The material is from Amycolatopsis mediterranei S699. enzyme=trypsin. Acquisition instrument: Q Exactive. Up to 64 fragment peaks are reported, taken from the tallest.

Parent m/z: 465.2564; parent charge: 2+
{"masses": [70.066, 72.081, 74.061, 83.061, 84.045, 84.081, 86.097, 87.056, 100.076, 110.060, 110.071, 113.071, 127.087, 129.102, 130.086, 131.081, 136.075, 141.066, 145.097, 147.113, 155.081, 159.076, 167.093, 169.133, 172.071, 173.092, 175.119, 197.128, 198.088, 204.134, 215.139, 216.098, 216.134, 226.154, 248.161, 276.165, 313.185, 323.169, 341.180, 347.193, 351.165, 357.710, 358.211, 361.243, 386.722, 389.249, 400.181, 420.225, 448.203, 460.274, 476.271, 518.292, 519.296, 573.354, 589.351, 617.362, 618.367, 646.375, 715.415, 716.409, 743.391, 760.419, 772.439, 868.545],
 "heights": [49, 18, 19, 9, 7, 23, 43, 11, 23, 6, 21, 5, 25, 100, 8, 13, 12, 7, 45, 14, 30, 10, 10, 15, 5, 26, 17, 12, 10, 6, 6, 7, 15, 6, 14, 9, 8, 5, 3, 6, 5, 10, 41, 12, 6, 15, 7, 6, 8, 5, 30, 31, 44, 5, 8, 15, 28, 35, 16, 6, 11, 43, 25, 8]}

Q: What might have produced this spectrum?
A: ASGPVELTR
Assignment confidence: almost certain

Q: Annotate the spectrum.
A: 70.066: immonium P | 72.081: immonium V | 74.061: immonium T | 84.045: immonium E-H2O | 86.097: immonium L/I | 131.081: a2 | 141.066: b2-H2O | 159.076: b2 | 175.119: y1 | 198.088: b3-H2O | 216.098: b3 | 276.165: y2 | 341.180: internal SGPV | 357.710: y6(2+) | 389.249: y3 | 518.292: y4 | 617.362: y5

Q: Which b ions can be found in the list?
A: b2 and b3.